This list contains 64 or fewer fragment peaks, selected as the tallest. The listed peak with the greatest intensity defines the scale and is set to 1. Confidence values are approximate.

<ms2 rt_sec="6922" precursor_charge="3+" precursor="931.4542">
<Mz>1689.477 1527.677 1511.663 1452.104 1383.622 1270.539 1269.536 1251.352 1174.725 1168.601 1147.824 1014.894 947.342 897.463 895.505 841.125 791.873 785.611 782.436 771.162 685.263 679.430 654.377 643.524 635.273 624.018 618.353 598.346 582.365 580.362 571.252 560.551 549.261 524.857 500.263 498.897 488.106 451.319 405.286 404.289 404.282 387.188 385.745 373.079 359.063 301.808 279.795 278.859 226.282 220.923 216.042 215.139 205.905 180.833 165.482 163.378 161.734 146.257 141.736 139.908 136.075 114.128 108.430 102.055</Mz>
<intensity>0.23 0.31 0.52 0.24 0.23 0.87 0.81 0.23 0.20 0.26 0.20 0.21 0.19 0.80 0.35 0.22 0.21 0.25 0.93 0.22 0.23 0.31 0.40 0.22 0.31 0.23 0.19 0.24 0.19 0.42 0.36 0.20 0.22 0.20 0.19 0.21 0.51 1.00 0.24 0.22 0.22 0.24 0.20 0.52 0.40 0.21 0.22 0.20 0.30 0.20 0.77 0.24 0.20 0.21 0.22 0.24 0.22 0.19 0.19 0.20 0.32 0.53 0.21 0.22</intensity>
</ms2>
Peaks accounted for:
451.319  y1 +K(tmtpro)
580.362  y2 +E
679.430  y3 +V
895.505  y5 +SE
1168.601  y8 +SDA
404.282  b1 +(tmtpro)-V
654.377  b3 +SY
782.436  b4 +Q
897.463  b5 +D
1269.536  b7 +Y(ph)E
1511.663  b9 +IE
387.188  internal-ISDA
488.106  internal-DY(ph)E
102.055  immonium E
136.075  immonium Y
216.042  immonium Y(ph)
1270.539  b7 M+1
Candidates, best first:
- (tmtpro)-VSYQDY(ph)EIEISDASEVEK(tmtpro) - firm
PTMs: a TMTpro tag on the N-terminus, phosphorylation on Y6 and a TMTpro tag on K18 | Molecular formula: C107[13C]14H189N22[15N]4O46P | Theoretical neutral mass: 2791.3338 Da | Backbone bonds with an ion: 11 of 17 | Source protein: Interferon-induced GTP-binding protein Mx1 (MX1, P20591) | Position in protein: 124-141 | Residues the ladder does not order: S2-Y3, Y6-E7, I8-E9, S11-A13, S14-E15

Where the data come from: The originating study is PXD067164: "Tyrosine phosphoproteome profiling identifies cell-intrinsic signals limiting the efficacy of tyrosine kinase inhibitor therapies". The biological material was derived from Homo sapiens. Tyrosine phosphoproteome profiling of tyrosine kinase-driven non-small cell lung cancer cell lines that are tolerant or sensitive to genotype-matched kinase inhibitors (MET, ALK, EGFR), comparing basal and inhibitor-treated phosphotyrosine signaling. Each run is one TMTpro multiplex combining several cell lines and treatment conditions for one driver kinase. Digestion of the proteins employed trypsin. Acquired on Orbitrap Exploris 480 with HCD.